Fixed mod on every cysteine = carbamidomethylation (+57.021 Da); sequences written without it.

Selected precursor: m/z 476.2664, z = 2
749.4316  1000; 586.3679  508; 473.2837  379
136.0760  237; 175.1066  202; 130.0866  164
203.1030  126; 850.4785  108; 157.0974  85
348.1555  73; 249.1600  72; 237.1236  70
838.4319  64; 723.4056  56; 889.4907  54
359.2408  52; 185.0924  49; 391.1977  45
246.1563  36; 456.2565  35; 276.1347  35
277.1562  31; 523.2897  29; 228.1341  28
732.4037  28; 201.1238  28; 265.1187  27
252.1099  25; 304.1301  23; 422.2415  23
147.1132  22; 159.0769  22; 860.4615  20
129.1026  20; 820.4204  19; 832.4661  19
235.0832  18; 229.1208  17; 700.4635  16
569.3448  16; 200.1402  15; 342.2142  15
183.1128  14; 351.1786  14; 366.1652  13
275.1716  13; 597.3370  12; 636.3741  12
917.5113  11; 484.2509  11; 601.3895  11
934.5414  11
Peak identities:
246.1563 y2 +AR
359.2408 y3 +I
473.2837 y4 +N
586.3679 y5 +L
749.4316 y6 +Y
850.4785 y7 +T
203.1030 b2 +TT
366.1652 b3 +Y
342.2142 y3-NH3
456.2565 y4-NH3
569.3448 y5-NH3
732.4037 y6-NH3
832.4661 y7-H2O
185.0924 b2-H2O
348.1555 b3-H2O
175.1066 a2
200.1402 internal LN-CO
228.1341 internal LN
237.1236 internal TY-CO
249.1600 internal YL-CO
265.1187 internal TY
277.1562 internal YL
391.1977 internal YLN
136.0760 immonium Y
Suggested sequence: TTYLNIAR
Posterior probability: 99%
Modifications: none | Formula: C42H70N12O13 | Precursor error: -0.3 ppm | Matched intensity: 79% | Bonds covered: 6 of 7 | Source protein: Bifunctional glutamate/proline--tRNA ligase (LOC113498448, A0A7E5W0U1) | Protein positions: 135-142 | Protein's organism: Trichoplusia ni

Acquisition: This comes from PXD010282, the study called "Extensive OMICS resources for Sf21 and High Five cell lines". Species in the dataset: Spodoptera frugiperda and Trichoplusia ni. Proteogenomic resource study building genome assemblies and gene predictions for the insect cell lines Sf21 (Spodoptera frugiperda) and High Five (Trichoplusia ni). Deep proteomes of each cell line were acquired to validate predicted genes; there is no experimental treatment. Sample details: strain: High Five; material: cells; extract: tryptic peptides, high pH reversed-phase prefractionated; method: MaxQuant Andromeda peak list, HCD FTMS. Protease used: trypsin. The software merged each recognised isotope cluster into one peak at charge 1.